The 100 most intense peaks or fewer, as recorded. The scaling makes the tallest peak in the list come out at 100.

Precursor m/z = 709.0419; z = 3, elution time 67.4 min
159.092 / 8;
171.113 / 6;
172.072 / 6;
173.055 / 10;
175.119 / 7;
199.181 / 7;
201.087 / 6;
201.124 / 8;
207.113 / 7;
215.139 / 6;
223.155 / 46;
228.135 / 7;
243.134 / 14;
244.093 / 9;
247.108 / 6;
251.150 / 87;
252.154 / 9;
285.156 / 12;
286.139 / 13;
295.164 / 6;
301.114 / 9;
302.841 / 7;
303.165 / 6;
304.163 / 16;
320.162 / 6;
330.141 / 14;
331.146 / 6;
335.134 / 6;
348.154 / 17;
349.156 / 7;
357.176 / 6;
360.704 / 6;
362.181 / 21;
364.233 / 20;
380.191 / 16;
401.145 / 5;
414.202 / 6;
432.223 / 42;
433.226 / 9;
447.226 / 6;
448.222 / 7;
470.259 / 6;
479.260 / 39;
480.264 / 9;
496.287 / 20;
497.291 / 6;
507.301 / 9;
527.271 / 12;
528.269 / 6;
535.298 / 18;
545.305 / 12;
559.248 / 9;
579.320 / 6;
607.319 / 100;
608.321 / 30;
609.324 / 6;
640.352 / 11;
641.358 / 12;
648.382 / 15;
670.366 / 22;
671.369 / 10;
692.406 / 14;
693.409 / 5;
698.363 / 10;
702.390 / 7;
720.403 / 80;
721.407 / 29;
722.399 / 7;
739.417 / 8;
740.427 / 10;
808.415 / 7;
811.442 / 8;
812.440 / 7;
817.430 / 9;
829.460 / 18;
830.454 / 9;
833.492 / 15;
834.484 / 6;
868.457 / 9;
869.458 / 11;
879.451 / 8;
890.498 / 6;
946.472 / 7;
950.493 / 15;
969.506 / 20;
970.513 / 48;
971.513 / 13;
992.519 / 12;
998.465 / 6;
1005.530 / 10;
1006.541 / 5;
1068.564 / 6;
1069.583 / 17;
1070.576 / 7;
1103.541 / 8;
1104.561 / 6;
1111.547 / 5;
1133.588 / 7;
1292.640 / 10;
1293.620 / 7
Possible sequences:
1. HIEVQILGDQYGNILHLY: 99%
Matched intensity: 60%; Cleavages seen: 13 of 17; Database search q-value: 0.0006; Protein match: Pyruvate carboxylase, mitochondrial (PC, P11498); Residues: 244-261; Specificity: one end was not made by the enzyme
Marked peaks: 171.11 (int(LG)), 172.07 (int(GN)), 173.06 (int(GD)), 215.14 (int(IE-CO)), 223.16 (a2), 228.14 (int(VQ)), 243.13 (int(IE)), 244.09 (int(DQ)), 251.15 (b2), 252.15 (b2 isotope), 285.16 (int(GNI)), 286.14 (int(LGD)), 295.16 (y2), 301.11 (int(GDQ)), 304.16 (b5(2+)), 335.13 (int(YGN)), 357.18 (int(EVQ)), 360.70 (b6(2+)), 362.18 (b3-H2O), 364.23 (int(ILH)), 380.19 (b3), 432.22 (y3), 433.23 (y3 isotope), 470.26 (int(IEVQ)), 479.26 (b4), 480.26 (b4 isotope), 545.31 (y4), 579.32 (a5), 607.32 (b5), 608.32 (b5 isotope), 609.32 (b5 2nd isotope), 692.41 (a6), 693.41 (a6 isotope), 702.39 (b6-H2O), 720.40 (b6), 721.41 (b6 isotope), 829.46 (y7), 833.49 (b7), 890.50 (b8), 992.52 (y8), 1005.53 (b9), 1006.54 (b9 isotope), 1103.54 (y9-NH3), 1133.59 (b10), 1292.64 (y11)

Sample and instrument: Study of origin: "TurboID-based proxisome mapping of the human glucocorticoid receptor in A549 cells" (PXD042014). Species: Homo sapiens. Conditions of this sample: strain: A549; material: cells; extract: streptavidin pull-down of biotinylated proteins. Digestion was done with trypsin. Measured on Q Exactive HF (HCD).